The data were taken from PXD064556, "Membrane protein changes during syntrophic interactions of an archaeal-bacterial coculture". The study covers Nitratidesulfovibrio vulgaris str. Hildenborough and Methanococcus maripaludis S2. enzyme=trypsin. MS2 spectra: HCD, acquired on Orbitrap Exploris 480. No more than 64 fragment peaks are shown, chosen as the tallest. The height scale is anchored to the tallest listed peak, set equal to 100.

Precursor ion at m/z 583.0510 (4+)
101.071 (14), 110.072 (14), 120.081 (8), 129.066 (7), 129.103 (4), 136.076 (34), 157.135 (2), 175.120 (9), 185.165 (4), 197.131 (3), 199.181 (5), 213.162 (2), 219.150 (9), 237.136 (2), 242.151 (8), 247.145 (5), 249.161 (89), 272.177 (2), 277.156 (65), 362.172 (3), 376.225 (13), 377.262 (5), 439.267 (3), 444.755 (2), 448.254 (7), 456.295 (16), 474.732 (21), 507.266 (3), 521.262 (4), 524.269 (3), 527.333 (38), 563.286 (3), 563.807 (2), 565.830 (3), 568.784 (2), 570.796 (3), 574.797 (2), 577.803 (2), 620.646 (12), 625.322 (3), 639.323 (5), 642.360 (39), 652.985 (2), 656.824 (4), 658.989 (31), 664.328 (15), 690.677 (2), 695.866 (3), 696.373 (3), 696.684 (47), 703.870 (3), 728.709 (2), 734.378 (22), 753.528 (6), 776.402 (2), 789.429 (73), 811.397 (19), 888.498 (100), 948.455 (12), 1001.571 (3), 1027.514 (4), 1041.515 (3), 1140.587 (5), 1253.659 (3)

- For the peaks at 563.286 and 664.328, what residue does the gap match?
  The gap comes to 101.042. The residue that fits is threonine (T), residue mass 101.048.

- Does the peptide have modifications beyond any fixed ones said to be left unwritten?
  None to report.

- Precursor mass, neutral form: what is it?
  From (m/z − 1.00728) × 4 we get 2328.175 Da.

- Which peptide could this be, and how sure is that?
  GALLDYLRDAGHVHFTDTTAR - 99%

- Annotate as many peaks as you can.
  101.071 -> a2, 110.072 -> imm H, 120.081 -> imm F, 129.066 -> b2, 136.076 -> imm Y, 175.120 -> y1, 242.151 -> b3, 448.254 -> y4, 474.732 -> y8^2, 521.262 -> HVHF internal, 524.269 -> y9^2, 563.286 -> y5, 620.646 -> y16^3, 656.824 -> y12^2, 658.989 -> y17^3, 664.328 -> y6, 696.684 -> y18^3, 734.378 -> y19^3, 811.397 -> y7, 948.455 -> y8
Apparently also in the isolation window: YIVFDAPALR, charge 2, m/z 582.83; its peaks: 277.156 -> b2, 376.225 -> b3, 456.295 -> y4, 527.333 -> y5, 642.360 -> y6, 789.429 -> y7, 888.498 -> y8